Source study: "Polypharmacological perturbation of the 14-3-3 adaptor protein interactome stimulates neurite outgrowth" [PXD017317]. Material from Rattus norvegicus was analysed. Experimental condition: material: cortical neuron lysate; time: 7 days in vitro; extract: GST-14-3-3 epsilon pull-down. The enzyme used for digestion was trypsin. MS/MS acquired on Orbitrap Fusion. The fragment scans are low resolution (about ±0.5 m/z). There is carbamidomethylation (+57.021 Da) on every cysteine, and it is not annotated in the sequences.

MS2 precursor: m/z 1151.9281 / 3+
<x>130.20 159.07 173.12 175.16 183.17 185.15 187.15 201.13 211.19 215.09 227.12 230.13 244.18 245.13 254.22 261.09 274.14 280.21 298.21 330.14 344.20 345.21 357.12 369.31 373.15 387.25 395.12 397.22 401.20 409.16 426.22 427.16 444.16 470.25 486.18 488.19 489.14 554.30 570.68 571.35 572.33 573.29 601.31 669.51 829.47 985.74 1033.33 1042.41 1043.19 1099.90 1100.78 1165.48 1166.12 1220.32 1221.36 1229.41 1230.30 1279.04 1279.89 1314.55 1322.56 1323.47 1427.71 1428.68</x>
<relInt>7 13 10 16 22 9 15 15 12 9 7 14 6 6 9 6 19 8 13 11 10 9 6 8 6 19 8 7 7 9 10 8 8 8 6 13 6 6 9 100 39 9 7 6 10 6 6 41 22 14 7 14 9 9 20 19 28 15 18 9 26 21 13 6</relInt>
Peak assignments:
175.16	y1
571.35	y4
985.74	y17++
1042.41	y18++
1099.90	y19++
1165.48	y20++
1229.41	y21++
1279.04	y22++
1322.56	y23++
1427.71	y25++
201.13	b2
387.25	b4
486.18	b5
601.31	b6
554.30	y4-NH3
1033.33	y18-H2O++
1220.32	y21-H2O++
183.17	b2-H2O
254.22	b3-H2O
369.31	b4-H2O
173.12	a2
244.18	a3
159.07	imm(W)
572.33	y4 iso1
Plausible peptides:
  LSADVDPLSVQMDLLSLSSQTPSLNRDPIWR [90%]
Formula: C150H245N41O50S; Calculated monoisotopic mass: 3452.7610 Da; Explained intensity: 51%; Bonds covered: 13 of 30; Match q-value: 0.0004; Protein: Prickle planar cell polarity protein 2 (Prickle2, A0ABK0LLG8); Location: 365-395; Precursor neutral mass: 3452.762 Da